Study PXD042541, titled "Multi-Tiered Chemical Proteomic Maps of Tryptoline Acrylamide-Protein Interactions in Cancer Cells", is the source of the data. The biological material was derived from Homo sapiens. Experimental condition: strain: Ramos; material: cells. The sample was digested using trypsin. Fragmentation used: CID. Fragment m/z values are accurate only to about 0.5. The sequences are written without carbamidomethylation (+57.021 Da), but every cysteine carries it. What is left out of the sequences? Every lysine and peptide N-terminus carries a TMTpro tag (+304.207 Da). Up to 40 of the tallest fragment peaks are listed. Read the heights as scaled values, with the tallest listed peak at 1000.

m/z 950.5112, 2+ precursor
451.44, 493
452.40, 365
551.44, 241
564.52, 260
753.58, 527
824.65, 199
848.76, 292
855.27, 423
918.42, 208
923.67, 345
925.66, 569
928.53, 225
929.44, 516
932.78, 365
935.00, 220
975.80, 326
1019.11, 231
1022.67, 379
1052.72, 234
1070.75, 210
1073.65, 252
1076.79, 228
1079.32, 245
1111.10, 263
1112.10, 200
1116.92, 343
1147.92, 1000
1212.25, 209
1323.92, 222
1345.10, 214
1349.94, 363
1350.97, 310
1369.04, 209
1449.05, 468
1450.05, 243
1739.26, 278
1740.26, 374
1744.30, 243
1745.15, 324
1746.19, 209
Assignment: FVSDATPQAEVYLR
Certainty: secure, 99%
Formula: C80[13C]7H135N19[15N]2O26; Monoisotopic mass: 1899.0063 Da; Precursor error: +0.8 ppm; Matched intensity: 37%; Species: Homo sapiens; Stretches of unproven order: S3-D4, Q8-V11, Y12-R14
Annotated peaks:
451.44, 493 (y3)
452.40, 365 (?)
551.44, 241 (b2)
564.52, 260 (?)
753.58, 527 (b4)
824.65, 199 (b5)
848.76, 292 (?)
855.27, 423 (?)
918.42, 208 (?)
923.67, 345 (?)
925.66, 569 (b6)
928.53, 225 (?)
929.44, 516 (?)
932.78, 365 (?)
935.00, 220 (?)
975.80, 326 (y8)
1019.11, 231 (?)
1022.67, 379 (b7)
1052.72, 234 (?)
1070.75, 210 (?)
1073.65, 252 (?)
1076.79, 228 (y9)
1079.32, 245 (?)
1111.10, 263 (?)
1112.10, 200 (?)
1116.92, 343 (?)
1147.92, 1000 (y10)
1212.25, 209 (?)
1323.92, 222 (?)
1345.10, 214 (?)
1349.94, 363 (y12)
1350.97, 310 (?)
1369.04, 209 (?)
1449.05, 468 (y13)
1450.05, 243 (?)
1739.26, 278 (?)
1740.26, 374 (?)
1744.30, 243 (?)
1745.15, 324 (?)
1746.19, 209 (?)